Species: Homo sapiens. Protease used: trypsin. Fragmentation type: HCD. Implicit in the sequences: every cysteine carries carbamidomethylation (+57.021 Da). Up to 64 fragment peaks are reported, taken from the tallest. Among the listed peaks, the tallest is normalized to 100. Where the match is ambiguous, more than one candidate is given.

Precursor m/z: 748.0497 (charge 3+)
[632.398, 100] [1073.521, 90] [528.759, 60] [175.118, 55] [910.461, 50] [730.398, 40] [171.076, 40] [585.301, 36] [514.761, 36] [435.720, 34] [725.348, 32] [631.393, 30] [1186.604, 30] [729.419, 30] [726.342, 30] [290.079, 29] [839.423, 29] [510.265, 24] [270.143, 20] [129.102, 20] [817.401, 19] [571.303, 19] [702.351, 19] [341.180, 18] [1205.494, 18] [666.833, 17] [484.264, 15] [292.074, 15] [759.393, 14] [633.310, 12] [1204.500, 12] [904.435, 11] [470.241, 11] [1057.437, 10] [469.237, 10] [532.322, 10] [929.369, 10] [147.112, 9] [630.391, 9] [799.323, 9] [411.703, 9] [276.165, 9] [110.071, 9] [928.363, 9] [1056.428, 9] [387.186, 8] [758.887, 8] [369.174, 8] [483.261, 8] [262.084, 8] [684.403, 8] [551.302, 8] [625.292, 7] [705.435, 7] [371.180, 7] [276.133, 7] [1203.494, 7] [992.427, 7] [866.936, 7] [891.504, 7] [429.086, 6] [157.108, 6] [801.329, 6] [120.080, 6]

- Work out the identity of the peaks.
  y1 = 175.12 | y4 = 510.27 | y5 = 625.29 | y6 = 726.34 | y7 = 839.42 | y8 = 910.46 | y9 = 1073.52 | y10 = 1186.60 | y13++ = 759.39 | b5 = 725.35 | b6++ = 411.70 | b8++ = 528.76 | b9++ = 585.30 | b10++ = 666.83 | b11++ = 702.35 | b12++ = 758.89 | b14++ = 866.94 | y1-H2O = 157.11 | immonium H = 110.07

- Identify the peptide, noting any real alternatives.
  [Carbamyl]-KRHEMPPHIYAITDTAYR (95%)

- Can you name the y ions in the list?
  y1, y4, y5, y6, y7, y8, y9, y10 and y13.